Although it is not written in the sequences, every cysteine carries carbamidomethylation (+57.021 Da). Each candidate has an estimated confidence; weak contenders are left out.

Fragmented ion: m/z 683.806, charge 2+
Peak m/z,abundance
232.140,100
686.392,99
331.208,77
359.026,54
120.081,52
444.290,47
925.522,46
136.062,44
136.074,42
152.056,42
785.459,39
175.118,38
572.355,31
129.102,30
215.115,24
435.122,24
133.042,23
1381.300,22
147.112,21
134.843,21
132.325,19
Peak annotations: y(1) (175.118), y(2) (232.140), y(3) (331.208), y(4) (444.290), y(5) (572.355), y(6) (686.392), y(7) (785.459), b(4) (435.122), y(2)-17 (215.115), y(9)-64 (925.522)
ID: DDM(+15.99)GM(+15.99)VNQIVGR - 99%
Monoisotopic mass: 1365.6017 Da
Intensity explained: 59%
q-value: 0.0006
Measured neutral mass: 1365.597 Da

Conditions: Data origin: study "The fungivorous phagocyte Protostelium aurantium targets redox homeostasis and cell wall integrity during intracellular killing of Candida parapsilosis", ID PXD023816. The study covers Lodderomyces parapsilosis and Planoprotostelium fungivorum. Experimental condition: material: amoeba trophozoite cytoplasmic granules; medium: 2 mM phosphate buffer with Candida parapsilosis as food; extract: 2% acetic acid extract of membrane pellet, 10 kDa concentrated. Cleavage enzyme: trypsin. Measurements were performed with Q Exactive HF as the instrument.